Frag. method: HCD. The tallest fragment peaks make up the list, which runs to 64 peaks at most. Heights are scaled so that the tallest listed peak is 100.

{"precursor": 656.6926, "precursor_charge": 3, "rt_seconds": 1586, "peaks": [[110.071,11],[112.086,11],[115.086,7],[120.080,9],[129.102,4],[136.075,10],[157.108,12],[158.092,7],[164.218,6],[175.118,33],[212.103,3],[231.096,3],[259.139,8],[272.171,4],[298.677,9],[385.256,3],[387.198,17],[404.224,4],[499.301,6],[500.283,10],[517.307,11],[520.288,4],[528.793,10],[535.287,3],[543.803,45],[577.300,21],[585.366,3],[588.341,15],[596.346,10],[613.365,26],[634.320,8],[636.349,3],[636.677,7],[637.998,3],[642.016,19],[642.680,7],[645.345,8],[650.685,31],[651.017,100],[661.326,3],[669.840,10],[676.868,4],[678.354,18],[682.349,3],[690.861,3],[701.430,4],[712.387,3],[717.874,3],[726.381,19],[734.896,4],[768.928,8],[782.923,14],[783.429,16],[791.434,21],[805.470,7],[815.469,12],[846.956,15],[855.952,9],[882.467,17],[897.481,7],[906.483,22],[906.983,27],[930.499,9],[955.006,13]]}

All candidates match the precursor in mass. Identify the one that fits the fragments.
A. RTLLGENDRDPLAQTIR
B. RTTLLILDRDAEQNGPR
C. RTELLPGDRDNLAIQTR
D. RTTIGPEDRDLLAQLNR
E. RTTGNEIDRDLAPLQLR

Candidate C.

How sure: 99%
Explained peaks: 112.086 [imm(R-NH3)], 157.108 [y1-H2O], 158.092 [y1-NH3], 175.118 [y1], 231.096 [int TE], 259.139 [y2-NH3], 387.198 [b3], 404.224 [y3], 499.301 [y4-H2O], 500.283 [b4], 517.307 [y4], 535.287 [y9-NH3++], 543.803 [y9++], 577.300 [b10++], 588.341 [y5], 613.365 [b5], 634.320 [b11++], 650.685 [prec-H2O+++], 651.017 [prec-NH3+++], 669.840 [y12-NH3++], 678.354 [y12++], 682.349 [b12-NH3++], 690.861 [b12++], 701.430 [y6], 717.874 [b13-NH3++], 726.381 [b13++], 734.896 [y13++], 782.923 [b14++], 783.429 [b14++ 13C], 791.434 [y14++], 815.469 [y7], 846.956 [b15++], 855.952 [y15++], 882.467 [b8], 897.481 [b16++], 906.483 [y16++], 906.983 [y16++ 13C], 930.499 [y8]